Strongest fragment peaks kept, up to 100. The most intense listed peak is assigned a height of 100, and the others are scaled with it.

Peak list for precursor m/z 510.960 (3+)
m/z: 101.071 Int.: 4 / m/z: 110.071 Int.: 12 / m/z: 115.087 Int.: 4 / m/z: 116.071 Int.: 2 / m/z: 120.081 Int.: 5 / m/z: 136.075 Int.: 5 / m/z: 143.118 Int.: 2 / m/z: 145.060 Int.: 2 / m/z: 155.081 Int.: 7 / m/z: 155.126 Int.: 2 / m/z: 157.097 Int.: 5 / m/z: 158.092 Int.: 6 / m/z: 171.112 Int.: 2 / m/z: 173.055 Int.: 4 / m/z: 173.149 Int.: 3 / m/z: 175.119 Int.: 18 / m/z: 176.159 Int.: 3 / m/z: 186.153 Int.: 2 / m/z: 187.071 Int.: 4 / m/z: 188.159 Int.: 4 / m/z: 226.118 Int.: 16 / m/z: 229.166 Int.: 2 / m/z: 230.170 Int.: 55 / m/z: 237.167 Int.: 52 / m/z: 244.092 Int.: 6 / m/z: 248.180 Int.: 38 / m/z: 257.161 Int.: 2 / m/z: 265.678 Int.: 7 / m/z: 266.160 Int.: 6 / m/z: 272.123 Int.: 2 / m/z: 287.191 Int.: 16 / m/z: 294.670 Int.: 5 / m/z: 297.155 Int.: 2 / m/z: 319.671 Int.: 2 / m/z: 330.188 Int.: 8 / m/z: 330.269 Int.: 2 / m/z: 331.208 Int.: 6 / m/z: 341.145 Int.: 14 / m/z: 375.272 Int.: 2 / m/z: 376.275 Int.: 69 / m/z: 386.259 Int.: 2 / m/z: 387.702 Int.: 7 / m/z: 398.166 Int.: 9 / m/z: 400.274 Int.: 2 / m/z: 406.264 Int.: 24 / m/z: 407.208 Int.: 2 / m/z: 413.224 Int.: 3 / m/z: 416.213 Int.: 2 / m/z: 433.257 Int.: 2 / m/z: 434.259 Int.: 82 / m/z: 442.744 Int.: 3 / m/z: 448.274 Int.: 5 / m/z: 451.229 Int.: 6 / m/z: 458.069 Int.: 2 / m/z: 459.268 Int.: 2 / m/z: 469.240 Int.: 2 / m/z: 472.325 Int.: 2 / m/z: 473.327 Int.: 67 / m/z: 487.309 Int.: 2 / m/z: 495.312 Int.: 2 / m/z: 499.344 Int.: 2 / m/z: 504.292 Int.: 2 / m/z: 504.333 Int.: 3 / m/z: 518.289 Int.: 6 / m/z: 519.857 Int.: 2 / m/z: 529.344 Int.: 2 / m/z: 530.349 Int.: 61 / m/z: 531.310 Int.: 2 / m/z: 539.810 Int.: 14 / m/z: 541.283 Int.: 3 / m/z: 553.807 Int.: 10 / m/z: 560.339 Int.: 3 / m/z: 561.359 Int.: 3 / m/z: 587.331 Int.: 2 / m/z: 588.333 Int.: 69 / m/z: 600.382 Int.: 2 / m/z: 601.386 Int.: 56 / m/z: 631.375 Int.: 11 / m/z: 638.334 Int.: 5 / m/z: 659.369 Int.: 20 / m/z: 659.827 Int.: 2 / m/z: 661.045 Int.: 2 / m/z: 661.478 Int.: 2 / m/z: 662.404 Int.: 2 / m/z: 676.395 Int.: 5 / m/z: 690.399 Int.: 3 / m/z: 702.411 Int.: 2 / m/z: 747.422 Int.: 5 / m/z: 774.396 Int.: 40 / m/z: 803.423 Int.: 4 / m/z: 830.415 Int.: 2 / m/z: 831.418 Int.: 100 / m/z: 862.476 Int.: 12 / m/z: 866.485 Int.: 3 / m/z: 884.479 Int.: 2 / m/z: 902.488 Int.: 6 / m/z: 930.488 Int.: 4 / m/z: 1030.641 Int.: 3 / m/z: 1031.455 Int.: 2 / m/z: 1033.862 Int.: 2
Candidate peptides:
#1 [+229.1629]-GFPGADGVAGPK[+229.1629] 99%
Modifications: a TMT 6/10/11-plex tag on the N-terminus and a TMT 6/10/11-plex tag on K12
Theoretical neutral mass: 1529.8608 Da
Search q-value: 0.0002
From protein: Collagen alpha-1(I) chain (Col1a1, P11087)
Order not fixed by the main ion series: none
Fragment annotation: immonium F = 120.081 | int. VA-CO = 143.118 | int. DG-CO = 145.060 | int. PG = 155.081 | int. GV = 157.097 | int. VA = 171.112 | int. DG = 173.055 | int. AD = 187.071 | int. PGA = 226.118 | tag ion = 230.170 | y2²⁺ = 237.167 | int. GAD = 244.092 | y3²⁺ = 265.678 | int. DGV = 272.123 | b1 = 287.191 | int. PGAD = 341.145 | y1 = 376.275 | int. PGADG = 398.166 | a2 = 406.264 | b2 = 434.259 | y2 = 473.327 | y3 = 530.349 | b3 = 531.310 | a4 = 560.339 | b4 = 588.333 | y4 = 601.386 | a5 = 631.375 | b5 = 659.369 | b6 = 774.396 | a7 = 803.423 | b7 = 831.418 | a8 = 902.488 | b8 = 930.488

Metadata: The sample is from Mus musculus. Sample details: material: primary lung fibroblasts; tmt channels: control, hypoosmotic, hyperosmotic, low temperature, high temperature (duplicates) mixed in one run. The sample was digested using trypsin. The instrument in this experiment was Q Exactive; ions were fragmented by HCD.